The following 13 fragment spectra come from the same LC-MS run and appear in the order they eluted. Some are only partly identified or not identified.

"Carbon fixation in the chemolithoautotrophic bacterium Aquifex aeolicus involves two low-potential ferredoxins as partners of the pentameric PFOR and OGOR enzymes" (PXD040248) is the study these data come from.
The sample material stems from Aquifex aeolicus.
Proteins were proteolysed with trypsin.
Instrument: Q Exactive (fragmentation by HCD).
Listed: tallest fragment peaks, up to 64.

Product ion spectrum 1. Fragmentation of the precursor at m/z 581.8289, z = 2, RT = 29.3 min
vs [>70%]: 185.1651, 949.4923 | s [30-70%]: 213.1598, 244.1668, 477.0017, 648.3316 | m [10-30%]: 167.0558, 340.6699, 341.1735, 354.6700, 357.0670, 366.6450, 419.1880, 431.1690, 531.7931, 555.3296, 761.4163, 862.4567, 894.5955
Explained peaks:
  185.1651 a2
  213.1598 b2
  531.7931 y9^2
  648.3316 y5
  761.4163 y6
  862.4567 y7
  949.4923 y8
Candidates, best first:
1) VLSTLSEKER with an M+1 precursor: very high
Formula: C49H88N14O18
Calculated monoisotopic mass: 1160.6401 Da
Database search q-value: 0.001
Protein: RNA polymerase sigma factor SigA (rpoD, O67464)

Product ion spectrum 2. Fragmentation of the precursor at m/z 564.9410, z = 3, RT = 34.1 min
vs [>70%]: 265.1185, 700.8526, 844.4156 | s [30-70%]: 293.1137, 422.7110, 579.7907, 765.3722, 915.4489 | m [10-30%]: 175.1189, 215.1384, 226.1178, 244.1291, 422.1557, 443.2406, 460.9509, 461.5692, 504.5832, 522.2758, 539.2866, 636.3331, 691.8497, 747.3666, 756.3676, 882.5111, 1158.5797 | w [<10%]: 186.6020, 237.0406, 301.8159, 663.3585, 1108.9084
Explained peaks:
  175.1189 y1
  244.1291 internal DK
  265.1185 a2
  293.1137 b2
  422.1557 b3
  422.7110 y6^2
  522.2758 y8^2
  579.7907 y9^2
  636.3331 y10^2
  691.8497 y11-H2O^2
  700.8526 y11^2
  747.3666 y5
  756.3676 y12-H2O^2
  765.3722 y12^2
  844.4156 y6
  915.4489 y7
  1158.5797 y9
Candidates, best first:
1) YEEIDKAPE(+57.02)EKER: very low
2) YEEIDKAPEE(+57.02)KER: very low
3) YEEIDKAPEEKE(+57.02)R: very low
4) YEEIDKAPEEK(+57.02)ER: very low
These differ only in where the modification sits.

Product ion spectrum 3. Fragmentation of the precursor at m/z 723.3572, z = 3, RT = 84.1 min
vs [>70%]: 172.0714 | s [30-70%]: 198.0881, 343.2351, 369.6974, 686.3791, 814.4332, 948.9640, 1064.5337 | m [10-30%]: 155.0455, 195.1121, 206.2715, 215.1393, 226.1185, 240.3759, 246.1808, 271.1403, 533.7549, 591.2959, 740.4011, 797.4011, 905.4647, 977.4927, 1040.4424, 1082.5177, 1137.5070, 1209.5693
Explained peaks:
  155.0455 b2-NH3
  172.0714 b2
  215.1393 internal LT
  246.1808 y2
  271.1403 b3
  343.2351 y3
  686.3791 y6
  797.4011 y7-NH3
  814.4332 y7
  977.4927 y8
  1064.5337 y9
Candidates, best first:
1) GNVSTDDKALTSYQDVEPVK with an M+2 precursor: high
Formula: C92H148N24O36
Calculated monoisotopic mass: 2165.0488 Da
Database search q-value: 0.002
Protein: DNA polymerase I (polA, O67779)

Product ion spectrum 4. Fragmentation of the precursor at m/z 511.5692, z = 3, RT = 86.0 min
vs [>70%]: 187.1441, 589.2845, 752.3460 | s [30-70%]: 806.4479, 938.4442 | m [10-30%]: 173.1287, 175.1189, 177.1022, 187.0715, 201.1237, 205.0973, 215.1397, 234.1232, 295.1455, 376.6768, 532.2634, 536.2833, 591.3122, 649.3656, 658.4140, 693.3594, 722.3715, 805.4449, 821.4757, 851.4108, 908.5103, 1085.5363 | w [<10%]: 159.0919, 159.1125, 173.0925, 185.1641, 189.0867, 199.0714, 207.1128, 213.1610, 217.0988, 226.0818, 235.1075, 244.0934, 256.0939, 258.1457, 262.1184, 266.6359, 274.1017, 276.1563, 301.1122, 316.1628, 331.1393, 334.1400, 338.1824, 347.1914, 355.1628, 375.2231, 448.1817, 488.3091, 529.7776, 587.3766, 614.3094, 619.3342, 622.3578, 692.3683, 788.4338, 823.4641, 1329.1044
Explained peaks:
  175.1189 y1
  177.1022 a2
  205.0973 b2
  266.6359 y4^2
  295.1455 y5^2
  301.1122 internal GEN
  334.1400 b3
  338.1824 y2
  376.6768 y6^2
  448.1817 b4
  532.2634 y4
  589.2845 y5
  752.3460 y6
  851.4108 y7
  938.4442 y8
Candidates, best first:
1) FGENFSVYGGHYR: very high
Formula: C71H93N19O20
Calculated monoisotopic mass: 1531.6844 Da
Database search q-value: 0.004
Protein: FAD dependent oxidoreductase domain-containing protein (aq_707, O66924)

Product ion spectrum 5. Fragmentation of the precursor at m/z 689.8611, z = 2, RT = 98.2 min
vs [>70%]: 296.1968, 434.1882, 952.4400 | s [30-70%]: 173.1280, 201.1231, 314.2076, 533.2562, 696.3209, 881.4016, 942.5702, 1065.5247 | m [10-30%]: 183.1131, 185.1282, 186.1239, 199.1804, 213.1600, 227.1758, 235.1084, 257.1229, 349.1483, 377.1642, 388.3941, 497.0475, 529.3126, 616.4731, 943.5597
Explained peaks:
  173.1280 a2
  183.1131 b2-H2O
  185.1282 internal IA
  186.1239 internal GK
  199.1804 internal LI-CO
  201.1231 b2
  227.1758 internal LI
  257.1229 internal AGQ
  296.1968 b3-H2O
  314.2076 b3
  349.1483 internal GQY
  377.1642 y3
  434.1882 y4
  533.2562 y5
  696.3209 y6
  881.4016 y8
  952.4400 y9
  1065.5247 y10
Candidates, best first:
1) LSLIAGQYVGKDD: very high
Formula: C61H99N15O21
Calculated monoisotopic mass: 1377.7140 Da
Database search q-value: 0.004
Protein: Fructose-1,6-bisphosphate aldolase/phosphatase (fbp, O67659)

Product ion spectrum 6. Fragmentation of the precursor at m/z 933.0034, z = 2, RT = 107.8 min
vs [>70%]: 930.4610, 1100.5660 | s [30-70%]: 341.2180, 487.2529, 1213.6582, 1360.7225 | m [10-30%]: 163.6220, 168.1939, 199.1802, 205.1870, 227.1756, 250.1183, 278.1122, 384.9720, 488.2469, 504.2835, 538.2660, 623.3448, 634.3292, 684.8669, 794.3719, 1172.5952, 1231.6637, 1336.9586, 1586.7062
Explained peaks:
  199.1802 a2
  227.1756 b2
  250.1183 internal NY-CO
  278.1122 internal NY
  341.2180 b3
  487.2529 y4
  504.2835 b4
  538.2660 internal LNYF
  634.3292 b5-NH3
  930.4610 y8
  1100.5660 y10
  1213.6582 y11
  1231.6637 b11-H2O
  1360.7225 y12
Candidates, best first:
1) LLNYFLGISNNKPNEK with an M+1 precursor: high
Formula: C85H134N22O25
Calculated monoisotopic mass: 1862.9890 Da
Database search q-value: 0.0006
Protein: Glycine--tRNA ligase beta subunit (glyS, O67898)

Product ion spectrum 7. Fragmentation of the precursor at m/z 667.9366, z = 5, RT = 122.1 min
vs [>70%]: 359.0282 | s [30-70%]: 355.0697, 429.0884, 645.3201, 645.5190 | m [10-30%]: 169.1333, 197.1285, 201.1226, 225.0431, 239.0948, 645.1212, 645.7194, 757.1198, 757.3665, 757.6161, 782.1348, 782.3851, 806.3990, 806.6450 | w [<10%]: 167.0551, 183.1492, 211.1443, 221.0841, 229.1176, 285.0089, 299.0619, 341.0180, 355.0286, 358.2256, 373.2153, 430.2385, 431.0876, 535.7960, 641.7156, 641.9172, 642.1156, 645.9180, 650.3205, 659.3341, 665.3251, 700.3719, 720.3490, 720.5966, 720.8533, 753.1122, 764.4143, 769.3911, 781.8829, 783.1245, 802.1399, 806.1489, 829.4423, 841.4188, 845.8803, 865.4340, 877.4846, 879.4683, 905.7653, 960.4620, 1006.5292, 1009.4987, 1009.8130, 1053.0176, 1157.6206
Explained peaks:
  183.1492 a2
  211.1443 b2
  358.2256 y6^2
  535.7960 y9^2
  645.1212 y28^5
  645.3201 y28^5 isotope
  645.5190 y28^5 2nd isotope
  645.7194 y28^5 3rd isotope
  650.3205 b12-H2O^2
  659.3341 b12^2
  700.3719 y12^2
  764.4143 y13^2
  879.4683 y15^2
  905.7653 y24^3
  1009.4987 y17^2
  1053.0176 y18^2
  1157.6206 y10
Candidates, best first:
1) IPVFYGHSESISMETEKEISPEEAREVLK with an M+1 precursor: high
Formula: C147H232N36O50S
Calculated monoisotopic mass: 3333.6439 Da
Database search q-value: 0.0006
Protein: Aspartate-semialdehyde dehydrogenase (asd, O67716)

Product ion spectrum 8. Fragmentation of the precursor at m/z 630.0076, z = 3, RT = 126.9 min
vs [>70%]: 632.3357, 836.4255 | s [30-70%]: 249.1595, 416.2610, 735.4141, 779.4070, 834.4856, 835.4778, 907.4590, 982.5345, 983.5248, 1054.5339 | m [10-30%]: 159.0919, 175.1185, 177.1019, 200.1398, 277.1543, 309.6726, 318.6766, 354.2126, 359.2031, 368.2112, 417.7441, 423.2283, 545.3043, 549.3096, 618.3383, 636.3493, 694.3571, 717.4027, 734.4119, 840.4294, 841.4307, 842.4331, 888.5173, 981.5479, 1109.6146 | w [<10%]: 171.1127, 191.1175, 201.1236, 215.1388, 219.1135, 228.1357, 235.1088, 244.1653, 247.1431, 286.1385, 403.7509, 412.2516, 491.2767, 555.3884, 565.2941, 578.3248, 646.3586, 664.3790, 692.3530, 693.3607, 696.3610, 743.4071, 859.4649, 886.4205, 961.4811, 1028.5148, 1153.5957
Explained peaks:
  171.1127 b1
  175.1185 y1
  191.1175 internal FA-CO
  200.1398 a2
  219.1135 internal FA
  228.1357 b2
  235.1088 internal FS
  247.1431 internal VF
  309.6726 b6-H2O^2
  318.6766 b6^2
  359.2031 b7-H2O^2
  368.2112 b7^2
  412.2516 b4
  416.2610 y4
  417.7441 b8^2
  491.2767 b9^2
  545.3043 y5
  549.3096 b5
  618.3383 b6-H2O
  632.3357 y6
  636.3493 b6
  717.4027 b7-H2O
  735.4141 b7
  779.4070 y7
  834.4856 b8
  836.4255 y8
  859.4649 y17^2
  907.4590 y9
  981.5479 b9
  1054.5339 y10
  1109.6146 b11
  1153.5957 y11
Candidates, best first:
1) (+57.02)-IGAIHSVVFAGFSEGALR: moderate
2) (+57.02)-LGAIHSVVFAGFSEGALR: very low
3) LGAIH(+57.02)SVVFAGFSEGALR: very low

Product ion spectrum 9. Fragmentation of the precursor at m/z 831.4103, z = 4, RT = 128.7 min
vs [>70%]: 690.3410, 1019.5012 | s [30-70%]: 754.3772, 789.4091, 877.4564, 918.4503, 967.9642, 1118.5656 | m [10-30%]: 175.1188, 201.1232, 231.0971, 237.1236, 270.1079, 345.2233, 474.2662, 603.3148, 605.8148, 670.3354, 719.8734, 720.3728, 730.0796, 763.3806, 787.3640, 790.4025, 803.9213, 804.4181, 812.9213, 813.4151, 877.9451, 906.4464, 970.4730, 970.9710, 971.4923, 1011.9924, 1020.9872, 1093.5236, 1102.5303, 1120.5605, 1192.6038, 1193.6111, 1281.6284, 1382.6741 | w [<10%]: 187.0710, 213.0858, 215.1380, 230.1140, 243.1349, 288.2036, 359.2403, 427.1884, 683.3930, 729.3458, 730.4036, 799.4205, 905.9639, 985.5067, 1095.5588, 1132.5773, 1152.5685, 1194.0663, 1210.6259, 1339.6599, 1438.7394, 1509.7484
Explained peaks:
  175.1188 y1
  187.0710 internal GE
  201.1232 internal VT
  213.0858 internal ET-H2O
  231.0971 internal ET
  288.2036 y2
  345.2233 y3
  474.2662 y4
  603.3148 y5
  605.8148 b12^2
  670.3354 b13^2
  690.3410 y6
  719.8734 b14^2
  720.3728 b14^2 isotope
  754.3772 b15-H2O^2
  763.3806 b15^2
  789.4091 y7
  803.9213 b16-H2O^2
  804.4181 b16-NH3^2
  812.9213 b16^2
  905.9639 b18^2
  918.4503 y8
  970.4730 b19^2
  970.9710 b19^2 isotope
  1011.9924 b20-H2O^2
  1019.5012 y9
  1020.9872 b20^2
  1093.5236 b21-H2O^2
  1102.5303 b21^2
  1118.5656 y10
  1192.6038 b12-H2O
  1193.6111 b12-NH3
  1194.0663 b23-NH3^2
  1210.6259 b12
  1281.6284 y11
  1339.6599 b13
  1382.6741 y12
  1438.7394 b14
Candidates, best first:
1) KAFVVHGEGGIDEVSVEGETYVTEVSEEGIR with an M+1 precursor: very high
Formula: C144H225N37O53
Calculated monoisotopic mass: 3320.6048 Da
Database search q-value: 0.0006
Protein: Anthranilate phosphoribosyltransferase (trpD, O66576)

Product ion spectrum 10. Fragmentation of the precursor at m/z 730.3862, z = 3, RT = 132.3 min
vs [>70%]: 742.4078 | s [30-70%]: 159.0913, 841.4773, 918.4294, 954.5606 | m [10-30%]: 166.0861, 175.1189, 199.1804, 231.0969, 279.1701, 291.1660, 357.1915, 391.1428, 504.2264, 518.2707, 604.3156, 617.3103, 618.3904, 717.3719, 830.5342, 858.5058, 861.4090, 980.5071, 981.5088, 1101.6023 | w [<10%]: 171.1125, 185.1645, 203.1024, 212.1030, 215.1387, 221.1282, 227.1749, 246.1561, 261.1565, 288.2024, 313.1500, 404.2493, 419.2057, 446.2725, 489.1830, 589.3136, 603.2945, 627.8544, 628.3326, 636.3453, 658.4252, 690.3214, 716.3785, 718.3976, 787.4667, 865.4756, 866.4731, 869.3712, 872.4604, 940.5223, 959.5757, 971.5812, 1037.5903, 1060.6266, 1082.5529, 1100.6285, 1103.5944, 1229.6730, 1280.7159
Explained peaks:
  291.1660 y3
  404.2493 y4
  419.2057 b3
  518.2707 b4
  627.8544 y12-NH3^2
  690.3214 b5
  830.5342 y8
  918.4294 b7
  959.5757 y9
  1060.6266 y10
Candidates, best first:
1) RFDVD(+57.02)LDPNTEVITLIGSK: moderate

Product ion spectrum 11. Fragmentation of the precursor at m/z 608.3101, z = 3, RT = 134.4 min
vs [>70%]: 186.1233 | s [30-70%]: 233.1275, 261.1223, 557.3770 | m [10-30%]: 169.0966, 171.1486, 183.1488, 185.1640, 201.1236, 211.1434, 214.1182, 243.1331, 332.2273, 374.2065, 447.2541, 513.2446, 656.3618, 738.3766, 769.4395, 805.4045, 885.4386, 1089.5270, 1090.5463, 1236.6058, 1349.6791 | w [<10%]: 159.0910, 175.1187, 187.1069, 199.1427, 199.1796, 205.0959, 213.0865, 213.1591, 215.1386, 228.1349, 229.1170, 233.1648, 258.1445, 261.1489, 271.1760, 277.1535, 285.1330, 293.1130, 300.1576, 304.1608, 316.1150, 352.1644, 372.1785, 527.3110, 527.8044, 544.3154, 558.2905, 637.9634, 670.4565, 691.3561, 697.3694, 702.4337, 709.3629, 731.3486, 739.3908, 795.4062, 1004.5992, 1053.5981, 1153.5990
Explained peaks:
  186.1233 a2
  214.1182 b2
  332.2273 y3
  352.1644 internal FGF
  374.2065 internal PYL
  447.2541 y4
  558.2905 y5-NH3
  738.3766 y6
  805.4045 y13^2
  885.4386 y7
  1089.5270 y9
  1236.6058 y10
  1349.6791 y11
Candidates, best first:
1) NVPYLFGFFYQN(+0.98)GKK: very high
Formula: C90H123N19O22
Calculated monoisotopic mass: 1821.9090 Da
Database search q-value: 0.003
Protein: Uncharacterized protein aq_243 (aq_243, O66606)

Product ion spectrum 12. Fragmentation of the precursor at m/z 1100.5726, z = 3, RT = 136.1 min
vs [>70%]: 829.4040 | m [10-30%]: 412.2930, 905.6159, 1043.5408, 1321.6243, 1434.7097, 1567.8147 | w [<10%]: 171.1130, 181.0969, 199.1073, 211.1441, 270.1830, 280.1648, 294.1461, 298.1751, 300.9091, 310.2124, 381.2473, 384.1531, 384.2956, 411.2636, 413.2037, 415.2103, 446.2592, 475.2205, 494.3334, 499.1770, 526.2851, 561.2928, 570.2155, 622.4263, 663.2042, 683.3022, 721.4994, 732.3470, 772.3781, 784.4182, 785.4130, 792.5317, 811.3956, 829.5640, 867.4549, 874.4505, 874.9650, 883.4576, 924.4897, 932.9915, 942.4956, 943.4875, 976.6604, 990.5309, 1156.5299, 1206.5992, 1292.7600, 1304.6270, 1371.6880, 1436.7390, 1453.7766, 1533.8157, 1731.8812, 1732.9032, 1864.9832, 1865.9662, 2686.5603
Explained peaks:
  171.1130 internal LG
  181.0969 internal PT-H2O
  199.1073 internal PT
  211.1441 internal IP
  280.1648 internal PTV-H2O
  298.1751 internal PTV
  310.2124 internal PIV
  381.2473 internal LGIP
  384.1531 internal PGND
  384.2956 a4
  412.2930 b4
  413.2037 internal DPTV
  415.2103 y8^2
  446.2592 y4
  494.3334 internal PIVAI
  499.1770 internal PGNDD
  526.2851 internal PTVID
  561.2928 y5
  570.2155 internal PGNDDA
  622.4263 b6
  721.4994 b7
  732.3470 y7
  784.4182 b15^2
  792.5317 b8
  811.3956 y8-H2O
  829.4040 y8
  874.4505 b17-H2O^2
  874.9650 b17-NH3^2
  883.4576 b17^2
  905.6159 b9
  924.4897 y9-H2O
  932.9915 b18^2
  942.4956 y9
  976.6604 b10
  1043.5408 y10
  1206.5992 y11
  1292.7600 b13
  1321.6243 y12
  1434.7097 y13
  1567.8147 b15
  1731.8812 y16
  1864.9832 b18
Candidates, best first:
1) KLGIPIVAIADSNC(+57.02)DPTVIDYTIPGNDDAIK with an M+1 precursor: very high
Formula: C145H236N36O49S
Calculated monoisotopic mass: 3297.6803 Da
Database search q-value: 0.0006
Protein: Small ribosomal subunit protein uS2 (rpsB, O67809)

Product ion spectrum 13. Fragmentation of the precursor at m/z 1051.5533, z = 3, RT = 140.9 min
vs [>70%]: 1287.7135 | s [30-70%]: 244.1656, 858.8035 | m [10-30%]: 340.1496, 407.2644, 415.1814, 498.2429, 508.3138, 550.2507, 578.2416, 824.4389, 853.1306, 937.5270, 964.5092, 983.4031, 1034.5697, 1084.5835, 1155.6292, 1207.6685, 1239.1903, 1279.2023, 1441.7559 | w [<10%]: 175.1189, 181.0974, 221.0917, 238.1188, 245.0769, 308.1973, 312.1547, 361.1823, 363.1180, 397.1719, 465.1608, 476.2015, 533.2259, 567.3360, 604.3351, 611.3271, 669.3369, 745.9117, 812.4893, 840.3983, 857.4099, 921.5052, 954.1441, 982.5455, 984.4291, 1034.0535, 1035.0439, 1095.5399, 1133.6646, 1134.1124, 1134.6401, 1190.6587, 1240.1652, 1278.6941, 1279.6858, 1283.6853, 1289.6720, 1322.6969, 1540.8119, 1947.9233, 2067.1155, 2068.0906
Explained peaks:
  175.1189 y1
  181.0974 y3^2
  221.0917 internal GY
  245.0769 b2
  308.1973 internal PPL
  340.1496 b3-H2O
  361.1823 y3
  397.1719 b4-H2O
  407.2644 internal PPLV
  415.1814 b4
  498.2429 y4
  508.3138 internal PPLVT
  550.2507 a5
  578.2416 b5
  611.3271 y5
  824.4389 y7
  937.5270 y8
  1034.0535 y19^2
  1084.5835 y9
  1134.1124 y21^2
  1155.6292 y10
  1190.6587 y22^2
  1239.1903 y23^2
  1278.6941 y24-H2O^2
  1279.2023 y24-NH3^2
  1283.6853 y11
  1287.7135 y24^2
  1441.7559 y13
  1540.8119 y14
  2067.1155 y19
  2068.0906 b20
Candidates, best first:
1) EDLGYPPLVTPTSQIVGTQAFLNVLHGER with an M+1 precursor: very high
Formula: C142H223N37O44
Calculated monoisotopic mass: 3150.6350 Da
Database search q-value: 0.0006
Protein: Oxaloacetate decarboxylase alpha chain (oadA, O67544)